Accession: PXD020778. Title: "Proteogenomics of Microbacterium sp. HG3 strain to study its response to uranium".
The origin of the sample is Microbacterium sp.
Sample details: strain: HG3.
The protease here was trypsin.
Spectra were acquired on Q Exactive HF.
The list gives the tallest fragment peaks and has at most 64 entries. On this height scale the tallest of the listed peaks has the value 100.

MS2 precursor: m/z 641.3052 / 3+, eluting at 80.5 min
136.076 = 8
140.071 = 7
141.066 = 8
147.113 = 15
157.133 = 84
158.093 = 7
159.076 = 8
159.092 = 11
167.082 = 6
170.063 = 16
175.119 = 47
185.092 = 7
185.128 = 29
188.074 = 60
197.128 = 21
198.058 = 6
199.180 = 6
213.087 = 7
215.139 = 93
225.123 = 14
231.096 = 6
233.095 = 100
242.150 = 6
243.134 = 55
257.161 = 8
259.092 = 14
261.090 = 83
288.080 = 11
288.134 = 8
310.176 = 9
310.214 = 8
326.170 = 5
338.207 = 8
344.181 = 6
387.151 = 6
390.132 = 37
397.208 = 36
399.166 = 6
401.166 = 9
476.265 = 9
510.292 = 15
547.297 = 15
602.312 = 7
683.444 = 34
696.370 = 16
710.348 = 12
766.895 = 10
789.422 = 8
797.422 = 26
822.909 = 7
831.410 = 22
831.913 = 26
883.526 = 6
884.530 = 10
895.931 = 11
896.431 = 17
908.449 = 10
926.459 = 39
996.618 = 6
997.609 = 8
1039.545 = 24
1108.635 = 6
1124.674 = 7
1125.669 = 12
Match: MEELTDEERELAAMVR
Chance of being right: 99%
Also possible: n/a
Formula: C78H132N22O30S2 | Precursor error: +0.9 ppm
Assigned peaks: 175.119 -> y1, 476.265 -> y4, 547.297 -> y5, 789.422 -> y7, 602.312 -> y10^2, 710.348 -> y12^2, 766.895 -> y13^2, 831.410 -> y14^2, 895.931 -> y15^2, 261.090 -> b2, 390.132 -> b3, 158.093 -> y1-17, 257.161 -> y2-17, 233.095 -> a2, 326.170 -> ELT-18 internal, 344.181 -> ELT internal, 831.913 -> y14^2 isotope, 896.431 -> y15^2 isotope
Another precursor seems to contribute: ELIETWISYK [z=2] - 147.113 -> y1, 243.134 -> b2, 310.176 -> y2, 397.208 -> y3, 510.292 -> y4, 696.370 -> y5, 797.422 -> y6, 926.459 -> y7, 1039.545 -> y8